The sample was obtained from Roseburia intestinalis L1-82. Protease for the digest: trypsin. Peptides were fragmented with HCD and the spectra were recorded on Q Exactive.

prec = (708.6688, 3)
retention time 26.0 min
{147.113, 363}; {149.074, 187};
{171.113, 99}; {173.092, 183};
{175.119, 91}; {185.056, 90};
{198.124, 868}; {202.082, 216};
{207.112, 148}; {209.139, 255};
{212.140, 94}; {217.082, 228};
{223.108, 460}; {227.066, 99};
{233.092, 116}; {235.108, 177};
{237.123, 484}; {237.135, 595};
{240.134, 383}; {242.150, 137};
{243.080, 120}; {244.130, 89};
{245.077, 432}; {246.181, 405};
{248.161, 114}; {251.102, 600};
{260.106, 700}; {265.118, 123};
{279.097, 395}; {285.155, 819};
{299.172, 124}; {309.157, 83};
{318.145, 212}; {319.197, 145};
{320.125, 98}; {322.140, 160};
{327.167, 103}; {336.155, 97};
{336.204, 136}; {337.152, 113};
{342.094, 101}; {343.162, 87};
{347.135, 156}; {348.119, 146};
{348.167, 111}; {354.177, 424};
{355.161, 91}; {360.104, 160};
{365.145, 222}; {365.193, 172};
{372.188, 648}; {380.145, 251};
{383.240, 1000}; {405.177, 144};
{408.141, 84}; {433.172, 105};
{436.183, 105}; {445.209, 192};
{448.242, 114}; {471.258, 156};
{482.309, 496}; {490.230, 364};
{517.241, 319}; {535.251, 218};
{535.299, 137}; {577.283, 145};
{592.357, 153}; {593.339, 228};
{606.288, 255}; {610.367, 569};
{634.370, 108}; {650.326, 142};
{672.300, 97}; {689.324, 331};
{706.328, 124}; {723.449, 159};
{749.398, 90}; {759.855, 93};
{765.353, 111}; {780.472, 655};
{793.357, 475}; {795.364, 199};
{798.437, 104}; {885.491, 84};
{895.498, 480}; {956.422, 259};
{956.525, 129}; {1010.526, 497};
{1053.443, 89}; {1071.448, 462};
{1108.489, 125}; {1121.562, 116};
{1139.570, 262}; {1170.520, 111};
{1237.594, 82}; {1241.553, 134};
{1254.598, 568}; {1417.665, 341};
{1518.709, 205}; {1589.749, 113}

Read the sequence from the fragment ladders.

The uncharged mass of the precursor at m/z 708.6688 (3+) is 2122.985 Da.

Here is the y series, read from the C-terminus and starting from water plus a proton (19.018):
y1 147.113: +128.095 = K
y2 246.181: +99.068 = V
y3 383.240: +137.059 = H
y4 482.309: +99.069 = V
y5 610.367: +128.058 = Q
y6 723.449: +113.082 = L/I
y7 780.472: +57.023 = G
y8 895.498: +115.026 = D
y9 1010.526: +115.028 = D
y10 1139.570: +129.044 = E
y11 1254.598: +115.028 = D
y12 1417.665: +163.067 = Y
y13 1518.709: +101.044 = T
y14 1589.749: +71.040 = A
How far from the last y ion to MH+? 534.24 = an unresolved gap

Beginning at a proton (1.007), read the b ions from the N-terminus:
b1 171.113: +170.106 = L/I with the terminal +57.02
b2 285.155: +114.042 = N
b3 372.188: +87.033 = S
b4 535.251: +163.063 = Y
b5 606.288: +71.037 = A

The matched sequence, (cam)-INSYATYDEDDGIQVHVK, has a theoretical mass of 2122.981 Da. Caveat: nothing in these steps tells L from I.

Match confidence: 90%
Identified fragments:
y1 147.113
y2 246.181
y3 383.240
y4 482.309
y5 610.367
y6 723.449
y7 780.472
y8 895.498
y9 1010.526
y10 1139.570
y11 1254.598
y12 1417.665
y13 1518.709
y13++ 759.855
y14 1589.749
b1 171.113
b2 285.155
b3 372.188
b4 535.251
b5 606.288
y5-NH3 593.339
y10-H2O 1121.562
b3-H2O 354.177
b3-NH3 355.161
b4-H2O 517.241
b6-H2O 689.324
internal-AT 173.092
internal-NS 202.082
internal-YA-CO 207.112
internal-VH-CO 209.139
internal-DE-CO 217.082
internal-SY-CO 223.108
internal-DE-H2O 227.066
internal-SY-H2O 233.092
internal-YA 235.108
internal-TY-CO 237.123
internal-VH 237.135
internal-IQ 242.150
internal-DE 245.077
internal-SY 251.102
internal-TY 265.118
internal-YD 279.097
internal-GIQ 299.172
internal-YAT-H2O 318.145
internal-SYA 322.140
internal-YAT 336.155
internal-VHV 336.204
internal-DED-H2O 342.094
internal-NSY-H2O 347.135
internal-DED 360.104
internal-NSY 365.145
internal-QVH 365.193
internal-TYD 380.145
internal-YDE 408.141
internal-NSYA 436.183